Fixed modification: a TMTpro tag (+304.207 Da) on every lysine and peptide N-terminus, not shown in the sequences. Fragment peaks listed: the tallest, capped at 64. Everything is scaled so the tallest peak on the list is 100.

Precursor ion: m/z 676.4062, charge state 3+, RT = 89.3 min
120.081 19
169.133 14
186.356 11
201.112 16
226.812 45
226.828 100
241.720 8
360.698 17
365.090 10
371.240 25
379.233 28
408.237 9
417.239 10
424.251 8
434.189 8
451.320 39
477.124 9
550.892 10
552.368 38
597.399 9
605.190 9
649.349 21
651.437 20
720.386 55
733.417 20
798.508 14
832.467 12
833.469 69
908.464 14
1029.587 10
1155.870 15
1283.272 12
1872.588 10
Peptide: SDAAALPVLSFVTK, probability 99%
Chemical formula: C81[13C]14H157N17[15N]4O26
Calculated mass: 2026.1960 Da
Precursor mass error: +0.4 ppm
Organism: Bdellovibrio bacteriovorus
Observed mass: 2026.197 Da
Residues the ladder does not order: S1-A4, P7-V8, L9-S10
Peak annotations:
451.320 → y1
552.368 → y2
651.437 → y3
798.508 → y4
649.349 → b4
720.386 → b5
833.469 → b6
1029.587 → b8
120.081 → Imm-F

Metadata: Proteins were proteolysed with trypsin. Spectra from Orbitrap Fusion Lumos.